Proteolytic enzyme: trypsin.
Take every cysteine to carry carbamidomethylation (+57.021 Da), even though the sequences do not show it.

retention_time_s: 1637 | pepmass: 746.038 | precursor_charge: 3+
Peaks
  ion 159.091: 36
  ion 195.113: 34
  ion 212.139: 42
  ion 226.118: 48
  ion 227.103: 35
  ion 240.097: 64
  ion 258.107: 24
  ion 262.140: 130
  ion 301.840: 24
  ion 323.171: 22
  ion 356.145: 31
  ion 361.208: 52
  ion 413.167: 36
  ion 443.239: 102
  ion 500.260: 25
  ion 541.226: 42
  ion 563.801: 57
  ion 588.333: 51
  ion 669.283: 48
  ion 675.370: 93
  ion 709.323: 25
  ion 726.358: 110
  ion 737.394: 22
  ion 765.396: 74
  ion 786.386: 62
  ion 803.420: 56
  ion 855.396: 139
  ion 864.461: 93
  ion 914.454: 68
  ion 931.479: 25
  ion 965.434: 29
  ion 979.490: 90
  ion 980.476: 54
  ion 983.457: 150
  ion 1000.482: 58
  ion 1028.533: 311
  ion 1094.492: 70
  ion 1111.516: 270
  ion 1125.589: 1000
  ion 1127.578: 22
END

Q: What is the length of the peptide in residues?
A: 20 residues long.

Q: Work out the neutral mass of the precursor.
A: Computed: 2235.092 Da. Method: (m/z − 1.00728) × 3.

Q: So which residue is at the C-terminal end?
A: It is lysine (K).

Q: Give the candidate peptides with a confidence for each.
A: KWQGPEEQQPPQQSGGIVDK
Conf.: secure

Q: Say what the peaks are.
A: 159.091 Imm-W, 195.113 internal-PP, 226.118 internal-QP, 227.103 internal-PE, 240.097 internal-EQ-H2O, 258.107 internal-EQ, 262.140 y2+, 323.171 internal-QPP, 356.145 internal-PEE, 361.208 y3+, 413.167 internal-GPEE, 443.239 b3+, 500.260 b4+, 588.333 y6+, 675.370 y7+, 709.323 b6-NH3+, 726.358 b6+, 803.420 y8+, 855.396 b7+, 914.454 y9-NH3+, 931.479 y9+, 983.457 b8+, 1028.533 y10+, 1094.492 b9-NH3+, 1111.516 b9+, 1125.589 y11+

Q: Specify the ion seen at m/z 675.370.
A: m/z 675.370 is labelled y7+, which refers to the last 7 residues (SGGIVDK), charge 1+.